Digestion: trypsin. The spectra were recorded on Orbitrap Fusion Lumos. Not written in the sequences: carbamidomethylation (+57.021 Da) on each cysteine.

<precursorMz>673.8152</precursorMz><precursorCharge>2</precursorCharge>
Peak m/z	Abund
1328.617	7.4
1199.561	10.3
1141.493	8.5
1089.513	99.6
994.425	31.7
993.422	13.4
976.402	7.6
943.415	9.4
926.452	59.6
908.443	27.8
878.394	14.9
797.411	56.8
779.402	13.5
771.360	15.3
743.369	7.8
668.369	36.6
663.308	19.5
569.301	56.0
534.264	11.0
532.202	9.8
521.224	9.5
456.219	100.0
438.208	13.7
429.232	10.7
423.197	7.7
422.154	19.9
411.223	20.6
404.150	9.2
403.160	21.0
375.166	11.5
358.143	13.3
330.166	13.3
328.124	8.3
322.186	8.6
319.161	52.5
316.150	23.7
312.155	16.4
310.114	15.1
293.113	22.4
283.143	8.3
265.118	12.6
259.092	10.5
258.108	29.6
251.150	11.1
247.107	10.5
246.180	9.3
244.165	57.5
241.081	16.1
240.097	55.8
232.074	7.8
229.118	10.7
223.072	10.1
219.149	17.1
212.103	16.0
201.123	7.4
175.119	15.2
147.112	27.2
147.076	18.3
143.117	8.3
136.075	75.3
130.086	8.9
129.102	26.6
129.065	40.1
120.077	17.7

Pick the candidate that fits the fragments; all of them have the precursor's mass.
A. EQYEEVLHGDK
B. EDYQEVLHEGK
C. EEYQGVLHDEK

A
b and y ions matched in the spectrum: 9 for A, 1 for B and 4 for C.

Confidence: 99%
Assignments: 147.11 y1, 319.16 y3, 456.22 y4, 569.30 y5, 668.37 y6, 797.41 y7, 926.45 y8, 1089.51 y9, 258.11 b2, 129.10 y1-H2O, 130.09 y1-NH3, 438.21 y4-H2O, 779.40 y7-H2O, 908.44 y8-H2O, 1199.56 y10-H2O, 240.10 b2-H2O, 241.08 b2-NH3, 403.16 b3-H2O, 532.20 b4-H2O, 201.12 internal EV-CO, 229.12 internal EV, 251.15 internal LH, 259.09 internal EE, 265.12 internal YE-CO, 293.11 internal YE, 310.11 internal HGD, 422.15 internal YEE, 423.20 internal LHGD, 521.22 internal YEEV, 136.08 Y immonium